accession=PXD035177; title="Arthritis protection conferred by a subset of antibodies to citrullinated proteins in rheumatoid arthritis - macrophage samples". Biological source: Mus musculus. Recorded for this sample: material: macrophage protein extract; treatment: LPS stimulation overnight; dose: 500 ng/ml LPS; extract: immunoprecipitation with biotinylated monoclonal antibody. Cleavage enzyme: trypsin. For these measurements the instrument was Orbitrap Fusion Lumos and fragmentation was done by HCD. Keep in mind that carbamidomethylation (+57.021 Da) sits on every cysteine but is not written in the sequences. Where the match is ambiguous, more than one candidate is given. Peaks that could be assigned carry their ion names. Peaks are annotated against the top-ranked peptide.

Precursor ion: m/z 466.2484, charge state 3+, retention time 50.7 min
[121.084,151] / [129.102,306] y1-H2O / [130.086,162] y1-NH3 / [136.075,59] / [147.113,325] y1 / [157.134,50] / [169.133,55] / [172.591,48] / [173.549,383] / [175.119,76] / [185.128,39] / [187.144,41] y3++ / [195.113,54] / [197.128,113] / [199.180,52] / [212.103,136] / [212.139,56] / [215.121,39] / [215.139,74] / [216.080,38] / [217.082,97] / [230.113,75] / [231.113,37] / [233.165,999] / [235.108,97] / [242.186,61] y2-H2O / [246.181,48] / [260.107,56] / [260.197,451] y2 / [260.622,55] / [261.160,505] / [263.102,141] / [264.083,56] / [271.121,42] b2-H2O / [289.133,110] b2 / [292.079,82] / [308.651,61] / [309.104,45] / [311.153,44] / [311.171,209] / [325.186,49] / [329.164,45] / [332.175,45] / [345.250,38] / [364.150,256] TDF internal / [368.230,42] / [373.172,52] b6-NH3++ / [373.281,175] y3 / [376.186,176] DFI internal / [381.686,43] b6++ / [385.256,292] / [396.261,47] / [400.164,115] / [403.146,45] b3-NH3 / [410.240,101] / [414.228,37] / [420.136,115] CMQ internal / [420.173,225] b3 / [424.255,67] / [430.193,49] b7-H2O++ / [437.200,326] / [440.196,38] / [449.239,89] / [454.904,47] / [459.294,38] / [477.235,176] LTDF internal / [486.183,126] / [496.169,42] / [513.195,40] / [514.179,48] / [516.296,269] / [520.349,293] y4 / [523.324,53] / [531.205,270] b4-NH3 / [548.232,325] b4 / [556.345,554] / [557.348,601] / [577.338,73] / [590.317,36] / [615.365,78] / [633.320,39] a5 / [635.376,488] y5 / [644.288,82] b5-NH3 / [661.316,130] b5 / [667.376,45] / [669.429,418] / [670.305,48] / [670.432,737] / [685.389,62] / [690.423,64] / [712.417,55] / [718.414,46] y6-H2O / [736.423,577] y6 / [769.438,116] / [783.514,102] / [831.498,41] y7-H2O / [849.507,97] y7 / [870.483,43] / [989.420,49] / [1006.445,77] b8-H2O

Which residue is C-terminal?
Residue: lysine (K).

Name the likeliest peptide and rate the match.
KCMQLTDFILK
Estimated probability: 0.99

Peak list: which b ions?
b2, b3, b4, b5 and b6.

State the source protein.
Large ribosomal subunit protein eL14 (Rpl14, Q9CR57), residues 53 to 63; number of other genes with the same peptide: 1.

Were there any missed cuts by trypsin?
1, C-terminal to K1.